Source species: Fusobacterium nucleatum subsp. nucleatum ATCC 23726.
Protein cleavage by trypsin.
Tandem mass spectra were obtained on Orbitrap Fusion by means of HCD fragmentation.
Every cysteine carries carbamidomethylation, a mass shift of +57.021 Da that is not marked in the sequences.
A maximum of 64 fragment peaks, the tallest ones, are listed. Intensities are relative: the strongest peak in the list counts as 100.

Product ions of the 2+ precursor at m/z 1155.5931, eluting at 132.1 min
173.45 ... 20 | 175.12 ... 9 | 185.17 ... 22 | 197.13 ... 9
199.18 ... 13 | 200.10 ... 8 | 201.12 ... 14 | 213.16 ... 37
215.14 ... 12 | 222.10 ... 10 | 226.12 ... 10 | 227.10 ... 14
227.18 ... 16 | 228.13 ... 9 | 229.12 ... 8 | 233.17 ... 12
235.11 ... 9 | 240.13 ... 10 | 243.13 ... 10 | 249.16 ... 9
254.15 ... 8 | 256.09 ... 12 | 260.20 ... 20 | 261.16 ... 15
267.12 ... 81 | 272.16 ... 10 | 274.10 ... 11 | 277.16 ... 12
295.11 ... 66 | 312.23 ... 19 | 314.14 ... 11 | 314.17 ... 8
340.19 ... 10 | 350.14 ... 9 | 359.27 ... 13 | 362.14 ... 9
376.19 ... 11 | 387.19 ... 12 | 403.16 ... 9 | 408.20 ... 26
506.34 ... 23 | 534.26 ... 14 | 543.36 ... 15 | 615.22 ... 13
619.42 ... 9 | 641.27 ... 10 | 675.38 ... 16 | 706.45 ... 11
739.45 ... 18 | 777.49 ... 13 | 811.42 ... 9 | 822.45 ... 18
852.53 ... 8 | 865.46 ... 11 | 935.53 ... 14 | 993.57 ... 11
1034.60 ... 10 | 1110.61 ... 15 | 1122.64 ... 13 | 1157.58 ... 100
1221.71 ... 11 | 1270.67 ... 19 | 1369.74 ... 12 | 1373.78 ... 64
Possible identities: {"MYLFDSALVNYTDASLFVLK": "99%"}
Chemical formula: C109H164N22O31S
Monoisotopic mass: 2309.1654 Da
Intensity explained: 34%
Backbone bonds with an ion: 11 of 19
Protein match: VacJ-like protein (HMPREF0397_2113, D5RFX8)
Protein positions: 200-219
Organism: Fusobacterium nucleatum
Measured neutral mass: 2309.172 Da
Fragment matches:
254.15 → int. SAL-18
256.09 → int. DSA-18
260.20 → y2
267.12 → a2
272.16 → int. SAL
274.10 → int. DSA
295.11 → b2
350.14 → int. FDS
359.27 → y3
376.19 → int. LFD
387.19 → int. DSAL
408.20 → b3
506.34 → y4
619.42 → y5
706.45 → y6
777.49 → y7
993.57 → y9
1270.67 → y11
1369.74 → y12